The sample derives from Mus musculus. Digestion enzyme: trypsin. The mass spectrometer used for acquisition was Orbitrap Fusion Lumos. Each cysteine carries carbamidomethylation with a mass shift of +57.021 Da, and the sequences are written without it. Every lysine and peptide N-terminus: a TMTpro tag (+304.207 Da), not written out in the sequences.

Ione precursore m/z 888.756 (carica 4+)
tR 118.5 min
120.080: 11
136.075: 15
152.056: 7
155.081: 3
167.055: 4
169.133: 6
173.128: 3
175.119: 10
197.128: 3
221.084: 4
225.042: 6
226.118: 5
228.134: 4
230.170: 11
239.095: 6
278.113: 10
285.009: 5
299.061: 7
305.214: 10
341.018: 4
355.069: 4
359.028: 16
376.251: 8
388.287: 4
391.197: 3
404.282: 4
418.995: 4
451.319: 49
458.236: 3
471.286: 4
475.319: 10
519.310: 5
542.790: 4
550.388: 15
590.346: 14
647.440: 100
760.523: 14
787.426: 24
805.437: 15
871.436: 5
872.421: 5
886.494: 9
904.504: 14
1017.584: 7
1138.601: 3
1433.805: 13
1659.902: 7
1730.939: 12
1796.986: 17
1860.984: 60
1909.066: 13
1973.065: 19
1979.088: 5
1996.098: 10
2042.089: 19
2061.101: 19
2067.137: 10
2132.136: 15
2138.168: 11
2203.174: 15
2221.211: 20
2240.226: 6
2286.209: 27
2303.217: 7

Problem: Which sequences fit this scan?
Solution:
1. AVDQSVLLM(+15.99)RPEAELSAATVYNLLPVK (near certain)

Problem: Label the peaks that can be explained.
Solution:
136.075,Y immonium
169.133,internal-PV-CO
197.128,internal-PV
228.134,internal-NL
278.113,internal-YN
305.214,intact tag
376.251,b1
391.197,internal-YNL
451.319,y1
475.319,b2
550.388,y2
590.346,b3
647.440,y3
760.523,y4
787.426,b5-H2O
805.437,b5
886.494,b6-H2O
904.504,b6
1017.584,b7
1433.805,b10
1659.902,b12
1730.939,b13
1909.066,b15-CH4SO
1973.065,b15
1996.098,b16-CH4SO
2042.089,b16-H2O
2067.137,b17-CH4SO
2138.168,b18-CH4SO
2286.209,b19-NH3
2303.217,b19

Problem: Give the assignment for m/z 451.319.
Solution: m/z: 451.319 | Ion: y1 | Description: the last residue (K), charge 1+

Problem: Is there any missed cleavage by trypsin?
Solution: No.